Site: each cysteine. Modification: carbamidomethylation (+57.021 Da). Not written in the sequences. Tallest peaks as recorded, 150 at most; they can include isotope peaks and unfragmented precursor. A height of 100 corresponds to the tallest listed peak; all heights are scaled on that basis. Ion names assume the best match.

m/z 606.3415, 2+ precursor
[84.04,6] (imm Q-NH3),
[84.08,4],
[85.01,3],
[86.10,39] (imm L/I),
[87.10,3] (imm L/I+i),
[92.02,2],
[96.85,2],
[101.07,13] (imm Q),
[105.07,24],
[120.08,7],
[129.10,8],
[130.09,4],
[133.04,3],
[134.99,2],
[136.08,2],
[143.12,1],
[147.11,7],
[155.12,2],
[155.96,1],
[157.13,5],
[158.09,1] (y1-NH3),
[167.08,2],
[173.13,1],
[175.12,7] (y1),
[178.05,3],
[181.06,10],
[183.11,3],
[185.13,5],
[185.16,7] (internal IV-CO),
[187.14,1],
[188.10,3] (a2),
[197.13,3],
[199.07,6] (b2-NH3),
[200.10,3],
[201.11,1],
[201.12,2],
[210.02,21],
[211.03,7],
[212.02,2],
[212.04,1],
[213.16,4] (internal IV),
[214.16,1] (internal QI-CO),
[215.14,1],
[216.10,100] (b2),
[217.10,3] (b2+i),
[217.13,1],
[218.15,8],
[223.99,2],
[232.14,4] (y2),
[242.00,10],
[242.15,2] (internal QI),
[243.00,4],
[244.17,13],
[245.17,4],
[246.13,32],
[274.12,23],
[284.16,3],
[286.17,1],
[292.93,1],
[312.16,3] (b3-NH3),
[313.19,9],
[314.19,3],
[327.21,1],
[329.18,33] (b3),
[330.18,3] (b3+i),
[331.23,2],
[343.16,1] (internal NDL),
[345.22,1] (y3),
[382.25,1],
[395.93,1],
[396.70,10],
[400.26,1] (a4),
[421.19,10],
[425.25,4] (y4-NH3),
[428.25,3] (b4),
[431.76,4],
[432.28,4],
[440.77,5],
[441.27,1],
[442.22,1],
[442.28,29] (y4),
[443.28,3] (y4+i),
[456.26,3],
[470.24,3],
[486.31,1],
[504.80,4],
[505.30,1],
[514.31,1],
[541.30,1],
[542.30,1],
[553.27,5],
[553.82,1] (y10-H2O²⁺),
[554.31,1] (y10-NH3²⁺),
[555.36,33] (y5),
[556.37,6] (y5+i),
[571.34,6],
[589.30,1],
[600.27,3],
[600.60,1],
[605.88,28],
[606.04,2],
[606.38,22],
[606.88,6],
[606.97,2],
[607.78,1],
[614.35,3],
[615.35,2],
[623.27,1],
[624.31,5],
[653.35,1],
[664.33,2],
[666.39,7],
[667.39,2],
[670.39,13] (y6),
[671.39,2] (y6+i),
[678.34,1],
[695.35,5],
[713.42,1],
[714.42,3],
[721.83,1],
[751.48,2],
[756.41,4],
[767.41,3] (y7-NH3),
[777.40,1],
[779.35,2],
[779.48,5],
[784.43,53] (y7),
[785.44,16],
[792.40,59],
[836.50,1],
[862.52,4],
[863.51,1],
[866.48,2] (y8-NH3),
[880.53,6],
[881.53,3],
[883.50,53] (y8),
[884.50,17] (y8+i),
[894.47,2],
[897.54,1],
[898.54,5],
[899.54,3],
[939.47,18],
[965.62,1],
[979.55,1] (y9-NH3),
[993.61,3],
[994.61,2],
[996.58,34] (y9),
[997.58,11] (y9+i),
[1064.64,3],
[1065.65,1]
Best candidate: SQIVNDLPLGR, probability 99%
Elemental formula: C52H90N16O17; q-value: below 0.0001; Protein's organism: Pseudomonas aeruginosa; Measured neutral mass: 1210.668 Da
Likely co-fragmented peptide: IAQLAVEAGIPK, charge 2, m/z 605.36; its peaks: y1 147.11, b2 185.13, y2 244.17, b3 313.19, y6 614.35, y7 713.42, y9 897.54

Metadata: The biological source of the sample is Pseudomonas aeruginosa PAO1. Sample details: strain: PAO1; material: cell lysate; medium: iron-starvation medium. The enzyme used for digestion was trypsin. Data acquired on Q Exactive.